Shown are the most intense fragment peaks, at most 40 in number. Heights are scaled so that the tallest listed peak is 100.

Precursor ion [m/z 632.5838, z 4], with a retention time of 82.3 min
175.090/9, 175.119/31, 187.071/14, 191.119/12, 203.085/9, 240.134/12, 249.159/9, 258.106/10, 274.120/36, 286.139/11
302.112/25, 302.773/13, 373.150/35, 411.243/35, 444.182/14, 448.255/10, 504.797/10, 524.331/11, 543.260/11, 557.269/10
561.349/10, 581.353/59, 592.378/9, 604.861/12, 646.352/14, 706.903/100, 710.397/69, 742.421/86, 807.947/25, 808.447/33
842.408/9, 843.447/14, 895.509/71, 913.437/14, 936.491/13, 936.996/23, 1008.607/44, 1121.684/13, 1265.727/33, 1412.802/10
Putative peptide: VADWALGEAMAFGSLLK[Carbamidomethyl]EGIHVR
Confidence: 0.90
Modified residues: carbamidomethylation on K17 | Matched intensity: 91% | Bond coverage: 17 of 22 | Taxon: Drosophila melanogaster
Annotation:
175.090  internal AM-CO
175.119  y1
187.071  internal AD
203.085  internal AM
258.106  internal GEA
274.120  internal AMA
286.139  b3
302.112  internal DW
373.150  internal ADW
411.243  y3
448.255  y7++
504.797  y8++
524.331  y4
543.260  b5
561.349  y9++
581.353  y5
604.861  y10++
706.903  y12++
710.397  y6
742.421  y13++
807.947  y14++
808.447  y14++ iso1
842.408  b8
843.447  y15++
895.509  y7
913.437  b9
936.491  y17++
936.996  y17++ iso1
1008.607  y8
1121.684  y9
1265.727  y11
1412.802  y12

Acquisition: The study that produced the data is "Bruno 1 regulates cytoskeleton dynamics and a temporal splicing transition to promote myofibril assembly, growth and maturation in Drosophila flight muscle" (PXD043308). Taxonomy: Drosophila melanogaster. The study examines how the CELF family RNA-binding protein Bruno 1 (Bru1) controls myofibril assembly, growth and maturation and a developmental splicing transition in Drosophila indirect flight muscle. Whole-proteome label-free mass spectrometry compared control (w1118) and bru1 mutant (bru1M2) flight muscle at 72 h after puparium formation and in 1-day adults, with 4 biological replicates per genotype, alongside mRNA-Seq. Cleaved with trypsin. Fragmentation was carried out by HCD, with Q Exactive HF as the instrument.